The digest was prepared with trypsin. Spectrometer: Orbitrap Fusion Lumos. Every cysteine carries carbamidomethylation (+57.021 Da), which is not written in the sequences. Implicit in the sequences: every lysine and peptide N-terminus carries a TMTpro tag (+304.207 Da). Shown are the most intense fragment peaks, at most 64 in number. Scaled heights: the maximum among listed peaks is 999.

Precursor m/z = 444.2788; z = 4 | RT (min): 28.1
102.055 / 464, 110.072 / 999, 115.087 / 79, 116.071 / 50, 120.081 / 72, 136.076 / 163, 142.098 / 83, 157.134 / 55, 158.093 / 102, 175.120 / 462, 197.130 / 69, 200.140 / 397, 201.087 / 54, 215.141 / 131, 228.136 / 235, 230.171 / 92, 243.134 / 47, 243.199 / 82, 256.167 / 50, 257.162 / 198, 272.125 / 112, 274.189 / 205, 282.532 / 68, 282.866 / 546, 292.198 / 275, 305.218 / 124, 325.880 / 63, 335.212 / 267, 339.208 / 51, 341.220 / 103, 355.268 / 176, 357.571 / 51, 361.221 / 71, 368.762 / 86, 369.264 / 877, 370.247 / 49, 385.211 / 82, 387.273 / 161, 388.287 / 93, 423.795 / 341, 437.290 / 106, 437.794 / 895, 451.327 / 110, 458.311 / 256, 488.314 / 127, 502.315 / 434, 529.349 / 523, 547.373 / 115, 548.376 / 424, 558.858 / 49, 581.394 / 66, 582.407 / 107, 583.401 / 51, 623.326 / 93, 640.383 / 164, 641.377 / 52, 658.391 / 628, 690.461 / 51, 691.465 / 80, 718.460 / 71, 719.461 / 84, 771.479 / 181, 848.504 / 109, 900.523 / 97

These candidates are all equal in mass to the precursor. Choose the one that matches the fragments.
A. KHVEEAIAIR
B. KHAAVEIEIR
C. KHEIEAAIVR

C.

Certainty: 0.99
Matched peaks:
imm. H	110.07
b2++	437.79
b1++	369.26
y6+	658.39
y5+	529.35
imm. E	102.06
y1+	175.12
b3++	502.32
b2+++	292.20
b3+++	335.21
y4+	458.31
y2+	274.19
y2-NH3+	257.16
y7+	771.48
y6-H2O+	640.38
y3+	387.27
internal EI-CO	215.14
cleaved tag	305.22
internal EAA	272.13
y1-NH3+	158.09
y8+	900.52
internal IEAA	385.21
internal EA	201.09
internal AAI	256.17
y3-NH3+	370.25
b4++	558.86
internal EI	243.13